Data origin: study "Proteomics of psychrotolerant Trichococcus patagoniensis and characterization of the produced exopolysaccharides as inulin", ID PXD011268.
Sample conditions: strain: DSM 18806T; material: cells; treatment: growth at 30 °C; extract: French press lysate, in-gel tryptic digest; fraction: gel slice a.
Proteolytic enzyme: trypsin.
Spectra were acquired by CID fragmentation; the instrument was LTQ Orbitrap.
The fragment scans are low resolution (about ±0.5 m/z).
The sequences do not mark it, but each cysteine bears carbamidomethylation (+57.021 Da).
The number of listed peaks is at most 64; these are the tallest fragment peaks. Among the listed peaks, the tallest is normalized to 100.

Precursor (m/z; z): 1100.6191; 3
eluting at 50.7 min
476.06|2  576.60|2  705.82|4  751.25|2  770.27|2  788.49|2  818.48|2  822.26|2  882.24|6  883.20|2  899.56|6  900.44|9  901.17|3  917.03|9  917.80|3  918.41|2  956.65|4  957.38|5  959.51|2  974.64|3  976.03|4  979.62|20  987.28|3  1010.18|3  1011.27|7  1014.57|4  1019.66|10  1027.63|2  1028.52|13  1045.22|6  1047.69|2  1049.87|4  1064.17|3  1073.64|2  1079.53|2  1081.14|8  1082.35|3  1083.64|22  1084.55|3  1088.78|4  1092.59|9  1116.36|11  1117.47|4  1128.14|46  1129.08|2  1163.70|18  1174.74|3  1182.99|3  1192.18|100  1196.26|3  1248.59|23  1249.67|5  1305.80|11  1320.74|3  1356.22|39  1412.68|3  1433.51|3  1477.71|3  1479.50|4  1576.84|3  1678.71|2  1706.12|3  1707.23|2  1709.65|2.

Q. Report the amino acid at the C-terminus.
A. Residue: lysine (K).

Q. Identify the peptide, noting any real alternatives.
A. FLNTLTNLGAAPEPNLTVLWSTKLPEGFKK
P(correct): 0.90

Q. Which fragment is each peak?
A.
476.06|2[b4+]  576.60|2[?]  705.82|4[?]  751.25|2[?]  770.27|2[?]  788.49|2[?]  818.48|2[?]  822.26|2[?]  882.24|6[?]  883.20|2[?]  899.56|6[?]  900.44|9[?]  901.17|3[?]  917.03|9[b8+]  917.80|3[?]  918.41|2[?]  956.65|4[?]  957.38|5[?]  959.51|2[?]  974.64|3[?]  976.03|4[?]  979.62|20[y17++]  987.28|3[?]  1010.18|3[?]  1011.27|7[?]  1014.57|4[?]  1019.66|10[?]  1027.63|2[?]  1028.52|13[?]  1045.22|6[b10+]  1047.69|2[?]  1049.87|4[?]  1064.17|3[?]  1073.64|2[?]  1079.53|2[?]  1081.14|8[?]  1082.35|3[?]  1083.64|22[b20++ or y19-H2O++]  1084.55|3[?]  1088.78|4[?]  1092.59|9[y19++]  1116.36|11[b11+]  1117.47|4[b11+ isotope]  1128.14|46[y20++]  1129.08|2[?]  1163.70|18[y21++]  1174.74|3[?]  1182.99|3[?]  1192.18|100[y22++]  1196.26|3[?]  1248.59|23[y23++]  1249.67|5[?]  1305.80|11[y24++]  1320.74|3[?]  1356.22|39[y25++]  1412.68|3[y26++]  1433.51|3[y12+]  1477.71|3[?]  1479.50|4[?]  1576.84|3[?]  1678.71|2[?]  1706.12|3[?]  1707.23|2[?]  1709.65|2[?].